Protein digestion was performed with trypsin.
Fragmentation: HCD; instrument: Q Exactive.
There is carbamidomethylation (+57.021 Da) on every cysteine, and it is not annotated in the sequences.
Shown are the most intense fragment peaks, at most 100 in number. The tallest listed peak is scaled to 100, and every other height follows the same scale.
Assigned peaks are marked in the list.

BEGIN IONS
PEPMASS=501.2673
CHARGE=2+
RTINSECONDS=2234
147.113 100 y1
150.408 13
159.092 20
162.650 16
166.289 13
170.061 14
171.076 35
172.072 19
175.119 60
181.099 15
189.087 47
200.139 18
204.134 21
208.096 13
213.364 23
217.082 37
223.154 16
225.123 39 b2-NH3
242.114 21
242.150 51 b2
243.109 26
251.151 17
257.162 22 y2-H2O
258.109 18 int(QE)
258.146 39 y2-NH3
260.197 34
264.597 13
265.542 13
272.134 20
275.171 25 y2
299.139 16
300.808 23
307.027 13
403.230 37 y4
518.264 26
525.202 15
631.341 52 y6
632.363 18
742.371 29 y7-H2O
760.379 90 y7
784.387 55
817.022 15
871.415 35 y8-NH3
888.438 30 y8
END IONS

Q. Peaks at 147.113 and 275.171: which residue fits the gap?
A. The observed gap, 128.058, agrees with the residue mass of glutamine (Q), 128.059.

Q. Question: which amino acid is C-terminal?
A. Lysine, symbol K.

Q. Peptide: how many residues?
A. Residue count: 9.

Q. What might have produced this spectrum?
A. IQELN[Deamidated]GAQK (prob. 0.99)

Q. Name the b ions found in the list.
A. b2.

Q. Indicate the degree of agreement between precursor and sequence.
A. m/z (calc) = 501.2667; error = +1.1 ppm.